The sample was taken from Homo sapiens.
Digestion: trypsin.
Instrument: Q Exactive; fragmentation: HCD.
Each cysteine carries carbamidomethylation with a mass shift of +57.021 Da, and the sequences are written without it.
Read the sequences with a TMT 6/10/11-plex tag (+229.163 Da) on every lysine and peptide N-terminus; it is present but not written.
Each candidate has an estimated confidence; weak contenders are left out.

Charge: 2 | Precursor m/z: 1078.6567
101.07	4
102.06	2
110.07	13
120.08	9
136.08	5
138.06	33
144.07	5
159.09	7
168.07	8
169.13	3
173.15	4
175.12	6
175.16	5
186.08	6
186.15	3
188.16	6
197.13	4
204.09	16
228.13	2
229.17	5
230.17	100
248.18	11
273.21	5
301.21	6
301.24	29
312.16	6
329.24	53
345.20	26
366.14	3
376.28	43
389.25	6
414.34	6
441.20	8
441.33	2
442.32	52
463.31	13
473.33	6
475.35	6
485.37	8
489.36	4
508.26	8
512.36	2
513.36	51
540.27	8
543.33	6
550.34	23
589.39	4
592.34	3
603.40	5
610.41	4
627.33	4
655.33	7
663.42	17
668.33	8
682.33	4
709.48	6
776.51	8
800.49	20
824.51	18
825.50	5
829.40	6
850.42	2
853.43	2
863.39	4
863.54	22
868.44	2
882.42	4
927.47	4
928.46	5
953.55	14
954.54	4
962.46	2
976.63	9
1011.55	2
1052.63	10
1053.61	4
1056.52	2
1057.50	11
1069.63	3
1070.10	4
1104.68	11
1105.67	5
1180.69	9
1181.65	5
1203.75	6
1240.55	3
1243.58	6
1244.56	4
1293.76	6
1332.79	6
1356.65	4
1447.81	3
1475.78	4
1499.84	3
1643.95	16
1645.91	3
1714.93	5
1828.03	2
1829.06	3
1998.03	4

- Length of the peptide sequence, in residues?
  16 residues in total.

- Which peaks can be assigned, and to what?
  376.28 y1 +K
463.31 y2 +S
550.34 y3 +S
663.42 y4 +L
776.51 y5 +I
863.54 y6 +S
976.63 y7 +I
1104.68 y8 +Q
1203.75 y9 +V
1332.79 y10 +E
1447.81 y11 +D
1643.95 y13 +PV
329.24 b1 +V
442.32 b2 +I
513.36 b3 +A
610.41 b4 +P
709.48 b5 +V
824.51 b6 +D
953.55 b7 +E
1052.63 b8 +V
1180.69 b9 +Q
1293.76 b10 +I
301.24 a1
414.34 a2
485.37 a3
1069.63 prec-H2O++
169.13 internal PV-CO
197.13 internal PV
228.13 internal VQ
312.16 internal PVD
441.20 internal PVDE
540.27 internal PVDEV
668.33 internal PVDEVQ
101.07 immonium Q
102.06 immonium E
230.17 cleaved tag

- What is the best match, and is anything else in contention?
  VIAPVDEVQISILSSK, probability 0.99

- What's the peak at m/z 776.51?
  The peak at m/z 776.51 is y5: the last 5 residues (ILSSK), charge 1+.

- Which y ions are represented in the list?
  y1, y2, y3, y4, y5, y6, y7, y8, y9, y10, y11 and y13.

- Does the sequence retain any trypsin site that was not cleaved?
  No missed sites.

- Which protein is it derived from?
  Platelet endothelial cell adhesion molecule (PECAM1, P16284), residues 496 to 511.